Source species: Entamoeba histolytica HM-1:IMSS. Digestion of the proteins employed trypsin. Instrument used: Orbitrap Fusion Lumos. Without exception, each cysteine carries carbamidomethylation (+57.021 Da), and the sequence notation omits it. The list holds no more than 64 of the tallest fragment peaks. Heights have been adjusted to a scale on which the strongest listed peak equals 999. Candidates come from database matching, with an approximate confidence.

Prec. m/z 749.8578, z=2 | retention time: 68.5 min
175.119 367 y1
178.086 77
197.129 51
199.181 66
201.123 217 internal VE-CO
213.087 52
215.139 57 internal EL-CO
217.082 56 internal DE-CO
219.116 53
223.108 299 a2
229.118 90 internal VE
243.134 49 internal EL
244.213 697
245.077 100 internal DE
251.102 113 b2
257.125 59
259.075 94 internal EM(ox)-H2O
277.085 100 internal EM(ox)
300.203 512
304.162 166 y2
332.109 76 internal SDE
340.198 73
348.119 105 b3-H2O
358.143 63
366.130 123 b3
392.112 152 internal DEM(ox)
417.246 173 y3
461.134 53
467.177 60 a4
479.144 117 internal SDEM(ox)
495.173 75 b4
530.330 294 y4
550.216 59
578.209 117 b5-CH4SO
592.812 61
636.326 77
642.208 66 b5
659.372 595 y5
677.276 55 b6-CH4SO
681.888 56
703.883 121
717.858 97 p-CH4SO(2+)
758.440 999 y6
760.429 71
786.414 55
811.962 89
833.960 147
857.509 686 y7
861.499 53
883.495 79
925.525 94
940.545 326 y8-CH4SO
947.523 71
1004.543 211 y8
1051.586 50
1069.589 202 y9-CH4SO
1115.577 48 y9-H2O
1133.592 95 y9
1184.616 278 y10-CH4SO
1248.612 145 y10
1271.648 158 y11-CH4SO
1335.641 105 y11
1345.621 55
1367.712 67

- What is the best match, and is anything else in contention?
  YSDEM(ox)VVELIER
Match probability: 0.99
Alternatives: nothing close

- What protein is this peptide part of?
  Toxin resistance protein, putative (EHI_012570, C4LTP3), residues 126 to 137.

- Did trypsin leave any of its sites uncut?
  None.

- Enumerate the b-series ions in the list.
  b2, b3, b4 and b5.

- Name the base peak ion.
  m/z 758.440 is identified as y6, representing the last 6 residues (VELIER), charge 1+.